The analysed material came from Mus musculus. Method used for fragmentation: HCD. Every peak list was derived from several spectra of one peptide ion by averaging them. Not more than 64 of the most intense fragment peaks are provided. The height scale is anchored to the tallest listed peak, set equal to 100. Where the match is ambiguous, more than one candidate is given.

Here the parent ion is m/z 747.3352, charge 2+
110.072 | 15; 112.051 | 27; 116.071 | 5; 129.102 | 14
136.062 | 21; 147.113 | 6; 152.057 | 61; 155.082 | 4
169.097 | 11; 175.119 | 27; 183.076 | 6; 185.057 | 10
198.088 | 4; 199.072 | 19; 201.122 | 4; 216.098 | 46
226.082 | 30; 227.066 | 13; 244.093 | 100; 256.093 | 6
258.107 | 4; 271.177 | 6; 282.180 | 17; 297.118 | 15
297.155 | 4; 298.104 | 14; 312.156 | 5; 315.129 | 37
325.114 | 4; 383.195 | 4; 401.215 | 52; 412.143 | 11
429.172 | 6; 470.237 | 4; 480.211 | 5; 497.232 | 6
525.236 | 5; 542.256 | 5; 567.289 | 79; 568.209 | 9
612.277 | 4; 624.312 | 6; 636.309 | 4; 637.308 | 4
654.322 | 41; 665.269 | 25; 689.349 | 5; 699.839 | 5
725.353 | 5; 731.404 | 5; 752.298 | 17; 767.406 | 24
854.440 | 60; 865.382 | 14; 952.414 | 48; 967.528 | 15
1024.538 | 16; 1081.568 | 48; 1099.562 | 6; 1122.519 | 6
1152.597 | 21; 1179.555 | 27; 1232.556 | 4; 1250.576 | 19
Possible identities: {"NEAGGLSLSPS(+79.97)PER": "99%"}
Modifications: phosphorylation on S11 | Chemical formula: C58H97N18O26P | Theoretical neutral mass: 1492.6559 Da
Peak annotations: {"175.119": "y1 +R", "401.215": "y3 +PE", "568.209": "y4 +S(+79.97)", "665.269": "y5 +P", "752.298": "y6 +S", "865.382": "y7 +L", "952.414": "y8 +S", "1122.519": "y10 +GL", "1250.576": "y12 +AG", "244.093": "b2 +NE", "315.129": "b3 +A", "429.172": "b5 +GG", "542.256": "b6 +L", "470.237": "y4-H3PO4", "567.289": "y5-H3PO4", "654.322": "y6-H3PO4", "767.406": "y7-H3PO4", "854.440": "y8-H3PO4", "967.528": "y9-H3PO4", "1024.538": "y10-H3PO4", "1081.568": "y11-H3PO4", "1152.597": "y12-H3PO4", "1232.556": "y12-H2O", "226.082": "b2-H2O", "227.066": "b2-NH3", "297.118": "b3-H2O", "298.104": "b3-NH3", "412.143": "b5-NH3", "525.236": "b6-NH3", "725.353": "b8-NH3", "216.098": "a2", "201.122": "int(LS)", "258.107": "int(EAG)"}